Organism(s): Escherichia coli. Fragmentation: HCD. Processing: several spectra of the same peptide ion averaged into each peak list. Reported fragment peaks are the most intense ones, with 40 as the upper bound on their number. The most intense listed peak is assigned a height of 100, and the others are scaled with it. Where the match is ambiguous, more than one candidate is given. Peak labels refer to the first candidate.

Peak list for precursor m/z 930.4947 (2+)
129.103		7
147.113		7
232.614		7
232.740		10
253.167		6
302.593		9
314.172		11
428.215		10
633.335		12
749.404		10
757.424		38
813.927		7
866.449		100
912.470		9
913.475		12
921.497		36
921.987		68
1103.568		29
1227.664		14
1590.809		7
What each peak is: 129.10 y1-18, 147.11 y1, 253.17 b2-17, 633.34 y5, 749.40 b13^2, 757.42 b7, 813.93 b14^2, 921.50 precursor-18^2, 921.99 precursor-17^2, 1103.57 y9, 1227.66 b11, 1590.81 y14
Shortlist: {"LRTAISDLEVENRESK": "fairly high"}
Mods: none | Molecular formula: C77H134N24O29 | Calculated monoisotopic mass: 1858.9749 Da | Bonds covered: 6 of 15 | From protein: Valine--tRNA ligase (valS, P07118) | Position in protein: 179-194 | Species: Escherichia coli